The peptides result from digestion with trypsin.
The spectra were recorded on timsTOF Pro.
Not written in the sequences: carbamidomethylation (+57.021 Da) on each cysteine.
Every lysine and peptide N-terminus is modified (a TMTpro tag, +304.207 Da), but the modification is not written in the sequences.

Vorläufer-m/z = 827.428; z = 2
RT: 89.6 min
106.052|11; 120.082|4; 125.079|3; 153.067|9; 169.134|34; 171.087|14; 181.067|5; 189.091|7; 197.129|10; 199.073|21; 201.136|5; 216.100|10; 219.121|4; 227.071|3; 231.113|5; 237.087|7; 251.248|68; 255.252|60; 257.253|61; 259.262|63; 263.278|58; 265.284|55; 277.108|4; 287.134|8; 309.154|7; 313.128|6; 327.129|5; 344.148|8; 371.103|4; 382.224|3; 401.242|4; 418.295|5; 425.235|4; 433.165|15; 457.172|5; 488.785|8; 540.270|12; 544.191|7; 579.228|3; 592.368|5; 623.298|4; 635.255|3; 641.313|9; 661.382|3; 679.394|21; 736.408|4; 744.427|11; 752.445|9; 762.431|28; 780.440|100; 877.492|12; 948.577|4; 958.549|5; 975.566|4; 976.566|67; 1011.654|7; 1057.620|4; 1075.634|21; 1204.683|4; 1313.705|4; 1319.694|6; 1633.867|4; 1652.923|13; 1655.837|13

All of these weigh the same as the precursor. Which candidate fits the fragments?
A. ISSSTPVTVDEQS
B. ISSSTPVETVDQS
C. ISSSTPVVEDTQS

Pick C, ISSSTPVVEDTQS.

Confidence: 99%
Ions assigned:
m/z 216.100: y2-18
m/z 344.148: VED internal
m/z 418.295: b1
m/z 433.165: y4-17
m/z 540.270: PVVED internal
m/z 579.228: y5
m/z 592.368: b3
m/z 641.313: PVVEDT internal
m/z 661.382: b4-18
m/z 679.394: b4
m/z 752.445: a5
m/z 762.431: b5-18
m/z 780.440: b5
m/z 877.492: b6
m/z 958.549: b7-18
m/z 976.566: b7
m/z 1057.620: b8-18
m/z 1075.634: b8
m/z 1204.683: b9
m/z 1319.694: b10